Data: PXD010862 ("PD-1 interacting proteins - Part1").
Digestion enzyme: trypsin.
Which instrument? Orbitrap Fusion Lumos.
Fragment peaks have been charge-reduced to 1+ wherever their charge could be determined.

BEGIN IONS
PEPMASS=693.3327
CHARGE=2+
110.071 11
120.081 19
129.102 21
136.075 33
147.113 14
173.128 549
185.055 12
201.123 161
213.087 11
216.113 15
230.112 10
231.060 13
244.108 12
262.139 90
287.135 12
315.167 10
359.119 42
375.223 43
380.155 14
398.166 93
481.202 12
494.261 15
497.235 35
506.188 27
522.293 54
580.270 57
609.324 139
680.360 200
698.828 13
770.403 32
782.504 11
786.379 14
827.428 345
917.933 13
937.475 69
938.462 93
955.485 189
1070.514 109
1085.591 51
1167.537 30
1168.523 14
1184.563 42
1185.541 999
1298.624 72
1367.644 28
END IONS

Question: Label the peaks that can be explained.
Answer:
y_1 +K: 147.113
y_4 +FQ[Deamidated]A: 494.261
y_6 +YL: 770.403
y_9 +GNE: 1070.514
y_10 +D: 1185.541
b_2 +LS: 201.123
b_10: 1168.523
y_1-H2O: 129.102
y_10-H2O: 1167.537
a_2: 173.128
F immonium: 120.081
Y immonium: 136.075

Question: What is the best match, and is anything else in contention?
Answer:
1. LSDGNEYLFQ[Deamidated]AK: very likely